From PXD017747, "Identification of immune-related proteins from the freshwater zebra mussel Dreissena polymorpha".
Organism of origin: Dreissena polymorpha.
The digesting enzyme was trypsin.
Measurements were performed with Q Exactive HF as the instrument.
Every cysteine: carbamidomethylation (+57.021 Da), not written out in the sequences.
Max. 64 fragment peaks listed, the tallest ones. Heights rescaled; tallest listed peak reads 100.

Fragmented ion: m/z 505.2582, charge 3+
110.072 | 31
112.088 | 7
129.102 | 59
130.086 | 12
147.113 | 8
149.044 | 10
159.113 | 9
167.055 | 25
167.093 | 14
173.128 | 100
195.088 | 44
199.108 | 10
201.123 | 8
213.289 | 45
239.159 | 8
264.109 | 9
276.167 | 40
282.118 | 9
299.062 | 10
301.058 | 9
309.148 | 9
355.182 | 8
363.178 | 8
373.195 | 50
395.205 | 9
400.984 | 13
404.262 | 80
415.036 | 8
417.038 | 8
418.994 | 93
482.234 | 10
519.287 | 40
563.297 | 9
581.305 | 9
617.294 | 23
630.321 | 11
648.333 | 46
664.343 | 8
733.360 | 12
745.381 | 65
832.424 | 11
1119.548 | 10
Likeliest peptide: TVGHSVTSPEDTRK
Probability: 99%
Mods: none; Chemical formula: C62H104N20O24; Monoisotopic mass: 1512.7532 Da; Matched intensity: 65%; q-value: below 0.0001; Order taken from the database: T1-V2, G3-H4, T12-R13
Annotated peaks: imm H (110.072) | imm R-NH3 (112.088) | y1-H2O (129.102) | y1-NH3 (130.086) | y1 (147.113) | internal GH-CO (167.093) | a2 (173.128) | internal GH (195.088) | b2 (201.123) | internal GHS-H2O (264.109) | internal GHS (282.118) | y6(2+) (373.195) | b4 (395.205) | y3 (404.262) | b5 (482.234) | y4 (519.287) | b6-H2O (563.297) | b6 (581.305) | y5-H2O (630.321) | y5 (648.333) | b7-H2O (664.343) | y6 (745.381) | y7 (832.424) | y10 (1119.548)